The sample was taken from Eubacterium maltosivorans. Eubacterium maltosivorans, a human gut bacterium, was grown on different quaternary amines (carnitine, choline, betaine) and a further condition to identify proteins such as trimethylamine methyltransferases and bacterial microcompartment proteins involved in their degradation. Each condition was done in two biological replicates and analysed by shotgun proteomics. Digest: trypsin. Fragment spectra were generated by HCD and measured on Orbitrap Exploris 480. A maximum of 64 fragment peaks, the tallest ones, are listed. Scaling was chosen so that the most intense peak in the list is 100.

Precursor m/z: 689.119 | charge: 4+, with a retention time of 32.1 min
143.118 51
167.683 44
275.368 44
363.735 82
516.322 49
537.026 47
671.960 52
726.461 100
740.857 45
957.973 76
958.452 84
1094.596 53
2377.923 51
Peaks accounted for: {"y4": 516.322, "y6 +PI": 726.461, "y6^2": 363.735, "b13^2": 740.857, "b17^2": 957.973}
Top hit: MAEHLVSQGERIETEFGIPIVNKR 60%
Observed mass: 2752.447 Da